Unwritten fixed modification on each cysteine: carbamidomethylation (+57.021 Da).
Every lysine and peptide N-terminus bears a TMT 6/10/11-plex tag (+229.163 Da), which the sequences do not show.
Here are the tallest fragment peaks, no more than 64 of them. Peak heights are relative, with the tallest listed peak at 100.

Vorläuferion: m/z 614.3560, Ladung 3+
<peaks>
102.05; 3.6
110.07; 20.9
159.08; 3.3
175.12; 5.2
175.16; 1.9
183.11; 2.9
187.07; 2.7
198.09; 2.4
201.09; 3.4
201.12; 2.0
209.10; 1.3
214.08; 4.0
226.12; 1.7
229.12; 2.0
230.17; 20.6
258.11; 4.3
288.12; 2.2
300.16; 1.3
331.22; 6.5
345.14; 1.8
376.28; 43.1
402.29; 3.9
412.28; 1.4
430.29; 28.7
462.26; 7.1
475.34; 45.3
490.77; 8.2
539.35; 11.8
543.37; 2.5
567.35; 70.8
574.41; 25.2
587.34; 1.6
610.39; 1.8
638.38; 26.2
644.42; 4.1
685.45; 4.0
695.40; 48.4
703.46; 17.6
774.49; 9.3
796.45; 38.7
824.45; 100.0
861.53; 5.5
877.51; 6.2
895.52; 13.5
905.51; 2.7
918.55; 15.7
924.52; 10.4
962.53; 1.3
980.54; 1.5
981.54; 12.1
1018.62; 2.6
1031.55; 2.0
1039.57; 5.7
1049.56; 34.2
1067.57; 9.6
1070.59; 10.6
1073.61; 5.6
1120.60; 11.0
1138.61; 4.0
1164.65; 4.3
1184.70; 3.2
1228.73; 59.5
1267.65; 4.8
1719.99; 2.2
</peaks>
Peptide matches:
* TVHAGEVGSAEVVK (prob. 99%)
Mods: only the fixed ones
Elemental formula: C75[13C]8H139N19[15N]2O25
Calculated monoisotopic mass: 1840.0460 Da
Protein match: Adenosine deaminase (ADA, P00813)
Residues: 212-225
Matched peaks:
mz,ion
824.45,b6
567.35,b3
695.40,b5
475.34,y2
376.28,y1
796.45,a6
1049.56,b9-H2O
430.29,b2
638.38,b4
574.41,y3
110.07,immonium H
230.17,cleaved tag
703.46,y4
918.55,y7
539.35,a3
1120.60,b10-H2O
1067.57,b9
774.49,y5
490.77,b8²⁺
462.26,b7²⁺
331.22,b1
1039.57,a9
861.53,y6
1267.65,b11
258.11,int. AGE
685.45,y4-H2O
1138.61,b10
402.29,a2
102.05,immonium E
201.09,int. AE
159.08,int. SA
905.51,b7-H2O
187.07,int. GE
288.12,int. SAE
201.12,int. EV-CO
229.12,int. EV
345.14,int. GSAE
610.39,a4
980.54,b8
412.28,b2-H2O
209.10,int. HA
962.53,b8-H2O
300.16,int. AEV

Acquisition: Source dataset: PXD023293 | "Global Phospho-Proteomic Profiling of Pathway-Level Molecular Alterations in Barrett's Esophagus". Organism of origin: Homo sapiens. Experimental condition: material: esophageal biopsy; multiplexed: Barrett's esophagus, paired adjacent normal and non-Barrett's control biopsies. The protease here was trypsin. Measurements were performed with Q Exactive HF-X as the instrument. Fragment m/z values are singly charged equivalents where a charge could be assigned, and as recorded otherwise.